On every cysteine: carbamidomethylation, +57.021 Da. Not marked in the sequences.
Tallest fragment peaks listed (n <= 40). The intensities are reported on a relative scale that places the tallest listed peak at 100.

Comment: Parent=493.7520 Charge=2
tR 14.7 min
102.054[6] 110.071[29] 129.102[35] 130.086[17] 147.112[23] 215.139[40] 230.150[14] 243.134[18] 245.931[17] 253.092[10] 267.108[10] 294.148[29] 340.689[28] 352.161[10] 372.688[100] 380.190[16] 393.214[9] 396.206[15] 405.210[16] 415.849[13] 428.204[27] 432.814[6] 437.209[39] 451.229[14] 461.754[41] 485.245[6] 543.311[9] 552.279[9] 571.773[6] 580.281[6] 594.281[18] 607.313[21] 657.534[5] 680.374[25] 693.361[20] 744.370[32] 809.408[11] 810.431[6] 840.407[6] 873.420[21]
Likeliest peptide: IEHDVVM[Oxidation]K
Confidence: 0.99
Mods: oxidation on M7
Monoisotopic mass: 985.4903 Da
Precursor mass error: -0.8 ppm
Intensity explained: 90%
Backbone bonds with an ion: 6 of 7
Source protein: Leydig cell tumor 10 kDa protein homolog (C19orf53, Q9UNZ5)
Residues: 61-68
Organism: Homo sapiens
Measured neutral mass: 985.489 Da
Annotated peaks: imm. E = 102.054 | imm. H = 110.071 | y1-H2O = 129.102 | y1-NH3 = 130.086 | y1 = 147.112 | a2 = 215.139 | y2-CH4SO = 230.150 | b2 = 243.134 | internal HD = 253.092 | internal EH = 267.108 | y2 = 294.148 | y6-CH4SO^2 = 340.689 | internal HDV = 352.161 | y6^2 = 372.688 | b3 = 380.190 | y3 = 393.214 | y7-CH4SO^2 = 405.210 | y7-H2O^2 = 428.204 | y7^2 = 437.209 | internal HDVV = 451.229 | p-CH4SO^2 = 461.754 | p-NH3^2 = 485.245 | y5-CH4SO = 543.311 | b5 = 594.281 | y5 = 607.313 | y6-CH4SO = 680.374 | b6 = 693.361 | y6 = 744.370 | y7-CH4SO = 809.408 | b7 = 840.407 | y7 = 873.420

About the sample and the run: The material is from Homo sapiens. Protein cleavage by trypsin. For these spectra the fragmentation method was HCD.